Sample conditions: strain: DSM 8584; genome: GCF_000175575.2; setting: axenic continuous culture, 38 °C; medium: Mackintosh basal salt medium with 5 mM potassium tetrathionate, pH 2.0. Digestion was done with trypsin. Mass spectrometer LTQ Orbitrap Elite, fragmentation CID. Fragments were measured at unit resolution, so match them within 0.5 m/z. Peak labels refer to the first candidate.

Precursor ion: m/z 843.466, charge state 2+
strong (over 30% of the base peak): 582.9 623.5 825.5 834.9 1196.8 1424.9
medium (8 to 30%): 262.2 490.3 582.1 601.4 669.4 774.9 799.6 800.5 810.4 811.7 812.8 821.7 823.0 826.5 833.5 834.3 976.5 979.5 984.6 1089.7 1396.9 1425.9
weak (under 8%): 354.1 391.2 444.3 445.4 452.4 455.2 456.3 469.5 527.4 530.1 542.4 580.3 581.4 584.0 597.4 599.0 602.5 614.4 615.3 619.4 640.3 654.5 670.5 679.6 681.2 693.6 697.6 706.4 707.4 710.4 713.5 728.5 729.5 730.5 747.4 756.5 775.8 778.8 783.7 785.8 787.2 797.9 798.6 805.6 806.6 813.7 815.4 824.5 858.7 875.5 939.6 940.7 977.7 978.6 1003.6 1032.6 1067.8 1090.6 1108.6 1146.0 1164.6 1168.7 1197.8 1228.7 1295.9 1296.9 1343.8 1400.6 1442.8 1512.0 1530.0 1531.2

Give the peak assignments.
{"y2 +SR": 262.2, "y3 +E": 391.2, "y4 +V": 490.3, "y5 +E": 619.4, "y6 +Q": 747.4, "y7 +Q": 875.5, "y8 +T": 976.5, "y9 +L": 1089.7, "y10^2+ +R": 623.5, "b5": 597.4, "b7 +LT": 811.7, "b8 +Q": 939.6, "b9 +Q": 1067.8, "b10 +E": 1196.8, "b11 +V": 1295.9, "b12 +E": 1424.9, "b13 +S": 1512.0, "y5-18": 601.4, "y10-17": 1228.7, "y11-17": 1343.8, "y12-17": 1442.8, "b5-17": 580.3, "b6-17": 693.6, "a12": 1396.9, "precursor-18^2+": 834.9, "b8 isotope": 940.7, "y8 isotope": 977.7, "y9 isotope": 1090.6, "b10 isotope": 1197.8, "b12 isotope": 1425.9}

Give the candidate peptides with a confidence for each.
- ILVDRLTQQEVESR: 0.99

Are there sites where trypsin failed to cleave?
The peptide has 1, after R5.

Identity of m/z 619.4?
At m/z 619.4 the ion is y5, which denotes the last 5 residues (EVESR), charge 1+.

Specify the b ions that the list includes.
b5, b7, b8, b9, b10, b11, b12 and b13.

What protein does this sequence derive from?
Chaperone SurA (surA, A0A1E7YMV1), residues 185 to 198.